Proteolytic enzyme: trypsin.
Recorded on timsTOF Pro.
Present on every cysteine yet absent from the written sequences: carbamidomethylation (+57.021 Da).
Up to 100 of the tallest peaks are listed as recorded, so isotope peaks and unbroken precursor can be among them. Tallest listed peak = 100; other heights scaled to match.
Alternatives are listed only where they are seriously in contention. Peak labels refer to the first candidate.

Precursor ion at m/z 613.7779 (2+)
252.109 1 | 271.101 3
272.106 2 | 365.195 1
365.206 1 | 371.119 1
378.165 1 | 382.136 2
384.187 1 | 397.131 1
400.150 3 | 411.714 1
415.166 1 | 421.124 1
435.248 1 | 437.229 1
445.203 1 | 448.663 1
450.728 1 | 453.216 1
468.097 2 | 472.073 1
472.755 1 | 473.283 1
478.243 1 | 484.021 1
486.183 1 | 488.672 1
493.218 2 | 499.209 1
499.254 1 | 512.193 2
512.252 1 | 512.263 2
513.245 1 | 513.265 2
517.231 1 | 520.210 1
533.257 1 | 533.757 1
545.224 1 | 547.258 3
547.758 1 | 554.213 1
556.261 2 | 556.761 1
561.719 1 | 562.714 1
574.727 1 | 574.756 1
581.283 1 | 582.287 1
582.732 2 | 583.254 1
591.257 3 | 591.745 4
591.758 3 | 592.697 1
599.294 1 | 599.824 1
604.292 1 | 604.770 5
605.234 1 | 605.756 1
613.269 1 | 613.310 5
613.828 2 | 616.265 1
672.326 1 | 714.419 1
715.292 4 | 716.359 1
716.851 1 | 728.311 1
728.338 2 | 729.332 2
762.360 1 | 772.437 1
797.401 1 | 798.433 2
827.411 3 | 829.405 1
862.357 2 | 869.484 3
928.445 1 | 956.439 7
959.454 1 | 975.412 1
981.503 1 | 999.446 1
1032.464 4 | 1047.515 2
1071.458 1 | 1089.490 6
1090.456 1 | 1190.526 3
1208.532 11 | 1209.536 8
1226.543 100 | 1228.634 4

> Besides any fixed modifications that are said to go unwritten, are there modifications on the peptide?
No, nothing to report.

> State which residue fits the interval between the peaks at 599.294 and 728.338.
It works out to 129.044, which fits glutamate (E) (residue mass 129.043).

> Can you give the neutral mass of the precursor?
By the relation M = (m/z − 1.00728) × 2, M is 1225.541 Da.

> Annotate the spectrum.
271.101 (y2+); 400.150 (y3+); 499.209 (y4+); 715.292 (y6+); 862.357 (y7+); 1032.464 (y9+); 1089.490 (y10+); 252.109 (b3+); 365.195 (b4+); 512.263 (b5+); 599.294 (b6+); 728.338 (b7+); 827.411 (b8+); 956.439 (b9+); 547.258 (b10++); 382.136 (y3-H2O+); 1071.458 (y10-H2O+); 581.283 (b6-H2O+); 604.770 (parent-H2O++); 1226.543 (parent+); 547.758 (b10++ M+1); 582.287 (b6-H2O+ M+1)

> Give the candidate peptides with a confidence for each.
HGGLFSEVEHD (0.99)

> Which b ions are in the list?
b3, b4, b5, b6, b7, b8, b9 and b10.

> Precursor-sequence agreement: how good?
The expected m/z is 613.7755, making the error +4.0 ppm.